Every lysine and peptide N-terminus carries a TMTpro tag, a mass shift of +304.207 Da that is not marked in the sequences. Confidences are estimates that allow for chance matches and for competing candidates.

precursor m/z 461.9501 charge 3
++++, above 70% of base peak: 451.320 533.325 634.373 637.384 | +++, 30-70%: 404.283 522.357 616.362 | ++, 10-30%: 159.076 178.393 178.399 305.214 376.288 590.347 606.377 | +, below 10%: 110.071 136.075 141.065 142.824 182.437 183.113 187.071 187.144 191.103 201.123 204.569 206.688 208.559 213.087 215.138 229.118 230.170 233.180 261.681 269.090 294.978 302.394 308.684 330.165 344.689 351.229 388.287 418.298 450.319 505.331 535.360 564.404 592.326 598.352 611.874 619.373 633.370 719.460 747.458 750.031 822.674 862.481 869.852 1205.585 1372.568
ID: VETIDAK 98%
Chemical formula: C49[13C]14H108N10[15N]4O19
Precursor mass error: +1.3 ppm
Bonds covered: 6 of 6
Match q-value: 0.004
Source protein: Translation machinery-associated protein 22 (TMA22, P47089)
Organism: Saccharomyces cerevisiae
Residues the ladder does not order: none
Annotation: b3 = 634.373, y1 = 451.320, b2 = 533.325, y3 = 637.384, b1 = 404.283, b3-H2O = 616.362, y2 = 522.357, whole tag = 305.214, a3 = 606.377, internal DA-CO = 159.076, a1 = 376.288, a2 = 505.331, internal TI-CO = 187.144, internal ID = 229.118, y3-H2O = 619.373, b5 = 862.481, a4 = 719.460, b4 = 747.458, internal DA = 187.071, y2(2+) = 261.681, internal ID-CO = 201.123, internal TI = 215.138, internal TID = 330.165

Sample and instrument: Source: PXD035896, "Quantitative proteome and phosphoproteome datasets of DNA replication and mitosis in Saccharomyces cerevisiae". Source species: Saccharomyces cerevisiae. The study profiles proteome and phosphoproteome changes during S-phase progression and mitotic arrest in budding yeast. Triplicate cultures were synchronized in G1 with alpha factor and released into fresh medium (harvested at 30 and 40 min, early and late S-phase) or into nocodazole (harvested at 90 min, mitotic arrest). Samples were multiplexed with TMT isobaric tags. Experimental condition: strain: W303; material: cells; genotype: wild type; medium: YEPD (yeast extract, peptone, glucose); method: TMT isobaric labelling. The digesting enzyme was trypsin. Peptides were fragmented with HCD.